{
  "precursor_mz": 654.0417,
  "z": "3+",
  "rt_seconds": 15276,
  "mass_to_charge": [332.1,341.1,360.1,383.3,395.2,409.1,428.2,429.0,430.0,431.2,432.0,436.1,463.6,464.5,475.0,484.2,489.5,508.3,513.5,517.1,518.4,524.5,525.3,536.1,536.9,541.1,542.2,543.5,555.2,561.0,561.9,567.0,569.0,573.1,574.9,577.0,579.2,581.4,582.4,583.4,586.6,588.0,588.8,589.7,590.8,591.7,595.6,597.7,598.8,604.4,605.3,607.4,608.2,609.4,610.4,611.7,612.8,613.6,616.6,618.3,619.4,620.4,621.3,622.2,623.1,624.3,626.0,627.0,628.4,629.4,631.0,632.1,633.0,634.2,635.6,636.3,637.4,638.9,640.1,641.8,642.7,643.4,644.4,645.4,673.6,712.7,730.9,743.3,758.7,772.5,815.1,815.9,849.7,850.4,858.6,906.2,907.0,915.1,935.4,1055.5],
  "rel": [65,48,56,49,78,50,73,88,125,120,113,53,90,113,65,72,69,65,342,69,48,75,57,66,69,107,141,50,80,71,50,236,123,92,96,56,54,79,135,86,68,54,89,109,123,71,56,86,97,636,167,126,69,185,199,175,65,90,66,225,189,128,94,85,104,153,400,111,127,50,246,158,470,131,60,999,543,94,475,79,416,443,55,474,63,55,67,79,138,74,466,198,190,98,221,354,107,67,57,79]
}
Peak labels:
332.1,y3
935.4,y9
513.5,b9++
542.2,b10++
607.4,b11++
758.7,b14++
815.1,b15++
858.6,b16++
624.3,b4-H2O
906.2,b17-H2O++
642.7,b12++ or b4
Proposed sequence: [+229.1629]-ITVVGVGAVGMAC[+57.0215]AISIL (weak)

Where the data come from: This sample is of Rattus norvegicus origin. Conditions of this sample: strain: Han Wistar (RjHan:WI); time: 12 weeks on diet; diet: CDAA and CSAA animals mixed in one TMT plex. Enzyme: trypsin. Instrument: Orbitrap Fusion Lumos (fragmentation by CID). Fragment m/z values are accurate only to about 0.5.